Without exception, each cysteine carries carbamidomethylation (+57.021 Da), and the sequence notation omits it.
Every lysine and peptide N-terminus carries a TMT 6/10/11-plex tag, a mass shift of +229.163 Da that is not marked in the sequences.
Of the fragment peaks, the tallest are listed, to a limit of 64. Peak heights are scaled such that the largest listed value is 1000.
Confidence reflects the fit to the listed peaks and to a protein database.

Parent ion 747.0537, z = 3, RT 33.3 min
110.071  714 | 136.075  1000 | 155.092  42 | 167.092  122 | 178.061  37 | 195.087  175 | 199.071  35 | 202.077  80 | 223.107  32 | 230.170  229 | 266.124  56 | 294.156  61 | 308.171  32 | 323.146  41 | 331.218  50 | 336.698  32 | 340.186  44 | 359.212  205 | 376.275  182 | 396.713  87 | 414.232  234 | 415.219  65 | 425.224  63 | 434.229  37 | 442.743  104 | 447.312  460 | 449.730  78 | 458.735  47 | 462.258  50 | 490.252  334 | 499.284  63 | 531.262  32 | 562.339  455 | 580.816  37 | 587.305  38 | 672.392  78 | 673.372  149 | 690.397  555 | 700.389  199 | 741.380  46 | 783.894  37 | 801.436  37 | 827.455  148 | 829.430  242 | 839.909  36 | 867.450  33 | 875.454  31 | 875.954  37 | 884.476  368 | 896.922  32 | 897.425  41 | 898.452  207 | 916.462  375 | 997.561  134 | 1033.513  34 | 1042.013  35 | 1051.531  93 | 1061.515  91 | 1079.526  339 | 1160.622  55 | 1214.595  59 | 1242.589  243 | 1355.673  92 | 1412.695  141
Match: EMPLESYYIGHQDAK (0.99)
Precursor mass error: -0.2 ppm | Matched intensity: 91% | Backbone bonds with an ion: 14 of 14 | Neutral mass: 2238.139 Da | Order not shown by the fragments: none
Fragment matches:
110.071  714 = H immonium | 136.075  1000 = Y immonium | 155.092  42 = none | 167.092  122 = internal GH-CO | 178.061  37 = none | 195.087  175 = internal GH | 199.071  35 = none | 202.077  80 = none | 223.107  32 = none | 230.170  229 = intact tag | 266.124  56 = internal HQ | 294.156  61 = none | 308.171  32 = internal IGH | 323.146  41 = internal GHQ | 331.218  50 = a1+ | 336.698  32 = y4-H2O++ | 340.186  44 = internal PLE | 359.212  205 = b1+ | 376.275  182 = y1+ | 396.713  87 = none | 414.232  234 = y5++ | 415.219  65 = none | 425.224  63 = none | 434.229  37 = y6-NH3++ | 442.743  104 = y6++ | 447.312  460 = y2+ | 449.730  78 = none | 458.735  47 = none | 462.258  50 = a2+ | 490.252  334 = b2+ | 499.284  63 = y7++ | 531.262  32 = none | 562.339  455 = y3+ | 580.816  37 = y8++ | 587.305  38 = b3+ | 672.392  78 = y4-H2O+ | 673.372  149 = y4-NH3+ | 690.397  555 = y4+ | 700.389  199 = b4+ | 741.380  46 = p-NH3+++ | 783.894  37 = none | 801.436  37 = a5+ | 827.455  148 = y5+ | 829.430  242 = b5+ | 839.909  36 = none | 867.450  33 = y6-NH3+ | 875.454  31 = y13++ | 875.954  37 = y13++ isotope | 884.476  368 = y6+ | 896.922  32 = b13++ | 897.425  41 = b13++ isotope | 898.452  207 = b6-H2O+ | 916.462  375 = b6+ | 997.561  134 = y7+ | 1033.513  34 = none | 1042.013  35 = none | 1051.531  93 = a7+ | 1061.515  91 = b7-H2O+ | 1079.526  339 = b7+ | 1160.622  55 = y8+ | 1214.595  59 = a8+ | 1242.589  243 = b8+ | 1355.673  92 = b9+ | 1412.695  141 = b10+

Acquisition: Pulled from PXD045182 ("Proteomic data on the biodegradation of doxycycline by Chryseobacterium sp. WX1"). The biological source of the sample is Chryseobacterium sp. P567. Experimental condition: strain: WX1; material: cells; time: 24 h; medium: doxycycline degradation medium. The sample was digested using trypsin. Fragment spectra were generated by HCD and measured on Orbitrap Exploris 480.